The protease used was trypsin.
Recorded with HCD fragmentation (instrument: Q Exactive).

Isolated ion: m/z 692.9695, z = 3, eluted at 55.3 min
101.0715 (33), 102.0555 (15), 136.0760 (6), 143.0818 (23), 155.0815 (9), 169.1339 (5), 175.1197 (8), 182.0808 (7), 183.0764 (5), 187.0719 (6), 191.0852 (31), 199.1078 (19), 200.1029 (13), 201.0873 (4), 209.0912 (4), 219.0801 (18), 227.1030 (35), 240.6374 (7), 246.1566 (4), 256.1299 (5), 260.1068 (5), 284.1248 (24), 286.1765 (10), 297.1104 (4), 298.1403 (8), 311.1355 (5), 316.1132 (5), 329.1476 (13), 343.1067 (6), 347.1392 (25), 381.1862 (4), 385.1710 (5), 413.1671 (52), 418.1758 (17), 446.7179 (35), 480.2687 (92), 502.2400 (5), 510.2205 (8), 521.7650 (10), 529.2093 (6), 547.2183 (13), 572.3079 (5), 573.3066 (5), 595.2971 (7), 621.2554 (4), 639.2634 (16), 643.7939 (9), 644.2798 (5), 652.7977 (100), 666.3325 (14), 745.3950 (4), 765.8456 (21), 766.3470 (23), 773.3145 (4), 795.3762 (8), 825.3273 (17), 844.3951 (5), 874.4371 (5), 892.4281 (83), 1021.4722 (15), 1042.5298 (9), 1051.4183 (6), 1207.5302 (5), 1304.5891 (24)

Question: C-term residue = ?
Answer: Arginine (R)

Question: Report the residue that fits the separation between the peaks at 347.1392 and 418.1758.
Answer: The observed gap, 71.0366, agrees with the residue mass of alanine (A), 71.0371.

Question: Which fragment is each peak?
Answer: 175.1197: y1 +R, 246.1566: y2 +A, 480.2687: y4 +PH, 240.6374: y4++, 595.2971: y5 +D, 666.3325: y6 +A, 795.3762: y7 +E, 892.4281: y8 +P, 446.7179: y8++, 1021.4722: y9 +E, 1207.5302: y11 +GE, 1304.5891: y12 +P, 652.7977: y12++, 765.8456: y14++ +PE, 219.0801: b2 +SM, 347.1392: b3 +Q, 418.1758: b4 +A, 547.2183: b5 +E, 773.3145: b7 +PE, 643.7939: y12-H2O++, 529.2093: b5-H2O, 191.0852: a2, 155.0815: int PG, 183.0764: int AE-H2O, 187.0719: int GE, 199.1078: int EP-CO, 200.1029: int QA, 201.0873: int AE, 209.0912: int EP-H2O, 227.1030: int EP, 260.1068: int MQ, 284.1248: int EPG, 298.1403: int AEP, 311.1355: int QAE-H2O, 316.1132: int GEE, 329.1476: int QAE, 413.1671: int EPGE, 510.2205: int PEPGE, 639.2634: int PEPGEE, 101.0715: imm(Q), 102.0555: imm(E), 766.3470: y14++ isotope

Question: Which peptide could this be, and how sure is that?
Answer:
* SMQAEPEPGEEPEADPHAR	99%

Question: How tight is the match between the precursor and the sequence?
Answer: Against the calculated m/z of 692.9691, the error is +0.6 ppm.

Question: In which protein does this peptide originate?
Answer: Thioredoxin domain-containing protein 5 (RCJMB04_24o2, Q5ZIM7, Gallus gallus), residues 27 to 45 (shared; other genes: 1).